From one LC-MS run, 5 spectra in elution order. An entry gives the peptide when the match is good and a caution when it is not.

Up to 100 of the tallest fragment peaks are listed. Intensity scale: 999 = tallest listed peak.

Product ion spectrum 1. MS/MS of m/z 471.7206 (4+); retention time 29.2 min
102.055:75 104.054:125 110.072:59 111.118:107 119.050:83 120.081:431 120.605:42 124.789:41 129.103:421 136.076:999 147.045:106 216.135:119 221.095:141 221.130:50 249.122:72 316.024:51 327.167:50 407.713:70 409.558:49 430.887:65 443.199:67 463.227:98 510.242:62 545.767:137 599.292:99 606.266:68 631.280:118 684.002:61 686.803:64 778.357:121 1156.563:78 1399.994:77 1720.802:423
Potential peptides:
1. YNRGDSTFESKSYKMA: high, 90%
Error: +0.7 ppm
Matched intensity: 67%
Cleavages seen: 7 of 15
Taxon: Homo sapiens
Observed mass: 1882.853 Da
Order not fixed by the main ion series: N2-D5, S6-T7, F8-E9, S10-K11, Y13-K14, M15-A16
Assigned peaks:
mz,ion
136.076,Y immonium
120.081,F immonium
1720.802,y15
221.095,y2
545.767,y9++
104.054,M immonium
216.135,int(SK)
599.292,y5
463.227,y8-H2O++
102.055,E immonium
249.122,int(TF)
407.713,y7++
606.266,b5
443.199,int(NRGD)
686.803,b12++
510.242,int(SYKM)
221.130,int(TF-CO)

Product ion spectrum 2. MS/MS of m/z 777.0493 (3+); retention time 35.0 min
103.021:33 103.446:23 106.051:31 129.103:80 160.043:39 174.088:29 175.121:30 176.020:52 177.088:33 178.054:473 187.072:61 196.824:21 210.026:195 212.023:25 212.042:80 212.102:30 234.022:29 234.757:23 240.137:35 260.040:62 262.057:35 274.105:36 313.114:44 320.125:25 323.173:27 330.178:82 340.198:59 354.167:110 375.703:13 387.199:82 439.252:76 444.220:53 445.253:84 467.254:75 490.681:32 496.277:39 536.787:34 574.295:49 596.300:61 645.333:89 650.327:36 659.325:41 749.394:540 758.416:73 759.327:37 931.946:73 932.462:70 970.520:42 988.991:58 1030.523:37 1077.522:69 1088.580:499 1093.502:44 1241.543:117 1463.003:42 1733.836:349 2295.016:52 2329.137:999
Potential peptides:
1. [Gln->pyro-Glu]-QEILESEEKGDPNKPSGFRSV: high, 90%
Error: +1.2 ppm
Matched intensity: 53%
Cleavages seen: 7 of 20
Taxon: Homo sapiens
Observed mass: 2328.126 Da
Order not fixed by the main ion series: Q1-I3, S6-D11, P15-V21
Assigned peaks:
mz,ion
2329.137,precursor
749.394,y7
1088.580,y10
1733.836,y16
1241.543,b11
354.167,b3
439.252,y8++
467.254,b4
931.946,y17++
596.300,b5
340.198,int(PNK)
496.277,y9++

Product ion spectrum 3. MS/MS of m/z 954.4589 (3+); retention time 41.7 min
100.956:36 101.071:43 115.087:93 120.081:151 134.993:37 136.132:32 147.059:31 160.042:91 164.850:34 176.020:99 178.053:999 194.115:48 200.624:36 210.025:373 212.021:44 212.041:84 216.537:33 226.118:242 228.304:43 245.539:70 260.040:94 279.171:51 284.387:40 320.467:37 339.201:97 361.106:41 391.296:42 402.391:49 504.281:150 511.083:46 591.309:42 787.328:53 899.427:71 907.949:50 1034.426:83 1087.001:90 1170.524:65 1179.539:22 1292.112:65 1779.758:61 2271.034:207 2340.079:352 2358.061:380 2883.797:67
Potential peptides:
1. SSPQRDDLKLLC[Carbamidomethyl]EQNEEEVSPQLF: low, 60%
Observed mass: 2860.355 Da
Assigned peaks:
mz,ion
2358.061,b20
2340.079,b20-H2O
2271.034,b19
120.081,F immonium
504.281,y4
339.201,int(PQL)
899.427,b8
1170.524,b20-H2O++
1292.112,b22++
279.171,y2
101.071,Q immonium
591.309,y5
1179.539,b20++

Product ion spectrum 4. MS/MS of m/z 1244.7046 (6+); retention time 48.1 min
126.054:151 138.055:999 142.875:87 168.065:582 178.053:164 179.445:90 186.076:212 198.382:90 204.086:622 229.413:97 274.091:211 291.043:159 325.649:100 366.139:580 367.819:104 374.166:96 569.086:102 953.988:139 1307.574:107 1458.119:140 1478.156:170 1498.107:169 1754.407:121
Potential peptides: unassigned
Observed mass: 7462.184 Da

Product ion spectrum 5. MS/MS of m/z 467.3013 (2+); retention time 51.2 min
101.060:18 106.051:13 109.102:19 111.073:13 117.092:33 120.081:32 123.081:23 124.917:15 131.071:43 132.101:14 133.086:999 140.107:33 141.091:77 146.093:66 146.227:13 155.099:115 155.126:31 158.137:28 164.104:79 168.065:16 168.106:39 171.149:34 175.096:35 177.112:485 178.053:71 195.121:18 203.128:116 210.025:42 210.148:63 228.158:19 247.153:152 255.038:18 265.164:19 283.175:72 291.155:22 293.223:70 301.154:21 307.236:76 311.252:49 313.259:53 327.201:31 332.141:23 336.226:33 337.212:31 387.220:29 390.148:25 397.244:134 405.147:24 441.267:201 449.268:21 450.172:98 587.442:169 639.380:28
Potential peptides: unknown
Observed mass: 932.588 Da

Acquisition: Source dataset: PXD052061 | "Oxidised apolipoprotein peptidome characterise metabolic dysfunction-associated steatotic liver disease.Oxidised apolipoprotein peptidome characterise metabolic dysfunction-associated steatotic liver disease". Source species: Homo sapiens. The sample: material: serum. The peptides went into the measurement without being digested by a protease. MS instrument: Q Exactive.